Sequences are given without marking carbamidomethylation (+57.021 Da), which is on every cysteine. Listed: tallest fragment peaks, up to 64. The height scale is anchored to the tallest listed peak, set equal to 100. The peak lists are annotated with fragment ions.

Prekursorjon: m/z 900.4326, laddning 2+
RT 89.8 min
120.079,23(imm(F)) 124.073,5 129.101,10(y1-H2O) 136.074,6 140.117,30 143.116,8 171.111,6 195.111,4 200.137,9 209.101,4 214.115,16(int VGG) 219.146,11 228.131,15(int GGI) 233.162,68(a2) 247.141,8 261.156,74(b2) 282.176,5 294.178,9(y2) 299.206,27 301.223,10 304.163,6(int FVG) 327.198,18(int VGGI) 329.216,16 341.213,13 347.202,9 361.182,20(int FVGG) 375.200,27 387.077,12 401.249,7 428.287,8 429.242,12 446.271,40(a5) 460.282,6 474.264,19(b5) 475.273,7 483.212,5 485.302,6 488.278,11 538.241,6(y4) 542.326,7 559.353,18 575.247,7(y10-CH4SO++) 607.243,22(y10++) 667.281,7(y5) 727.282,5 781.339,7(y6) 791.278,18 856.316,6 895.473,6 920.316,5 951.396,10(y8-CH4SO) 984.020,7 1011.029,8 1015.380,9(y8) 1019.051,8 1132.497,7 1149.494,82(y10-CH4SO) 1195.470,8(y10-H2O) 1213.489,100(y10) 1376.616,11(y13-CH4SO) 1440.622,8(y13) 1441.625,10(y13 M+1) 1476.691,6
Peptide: IFVGGIPTSM(ox)NEDEFK
Posterior probability: 99%
Mods: oxidation on M10
Molecular formula: C80H122N18O27S
Calculated monoisotopic mass: 1798.8448 Da
Precursor mass error: +3.3 ppm
Backbone bonds with an ion: 9 of 15

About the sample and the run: Conditions of this sample: organism: Nicotiana benthamiana. Peptides were produced with trypsin as the protease. The measurements used Orbitrap Exploris 480 as the mass spectrometer and HCD for fragmentation.